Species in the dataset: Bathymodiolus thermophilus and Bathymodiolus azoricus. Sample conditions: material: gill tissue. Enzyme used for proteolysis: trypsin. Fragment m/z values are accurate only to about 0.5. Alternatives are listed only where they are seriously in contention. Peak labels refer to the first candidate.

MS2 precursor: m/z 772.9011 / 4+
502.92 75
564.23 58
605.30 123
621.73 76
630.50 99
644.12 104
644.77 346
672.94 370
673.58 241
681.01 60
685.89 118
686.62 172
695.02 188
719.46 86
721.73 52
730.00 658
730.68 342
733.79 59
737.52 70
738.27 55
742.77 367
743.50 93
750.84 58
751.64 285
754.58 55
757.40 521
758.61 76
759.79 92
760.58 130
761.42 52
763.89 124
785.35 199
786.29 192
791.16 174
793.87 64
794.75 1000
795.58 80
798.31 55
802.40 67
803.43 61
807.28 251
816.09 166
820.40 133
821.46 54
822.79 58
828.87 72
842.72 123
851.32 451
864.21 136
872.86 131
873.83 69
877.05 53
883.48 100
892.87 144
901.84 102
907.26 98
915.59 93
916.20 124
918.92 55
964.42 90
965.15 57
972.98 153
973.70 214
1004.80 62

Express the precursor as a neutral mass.
It is 3087.575 Da, since (m/z − 1.00728) × 4 gives that value.

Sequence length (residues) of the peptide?
A total of 27 residues.

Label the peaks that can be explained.
mz,ion
672.94,y12^2+
730.00,y13^2+ +N
794.75,y14^2+ +E
851.32,y15^2+ +L
915.59,y16^2+ +E
972.98,y17^2+ +D
757.40,y20^3+ +PNL
605.30,b5
719.46,b6 +N
630.50,b11^2+
695.02,b12^2+ +E
816.09,b14^2+ +LE
872.86,b15^2+ +N
820.40,y7 or b7

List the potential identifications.
AKELYNTPNLDELENGPWPSFVTGLKR (98%)

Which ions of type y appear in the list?
y12, y13, y14, y15, y16, y17 and y20.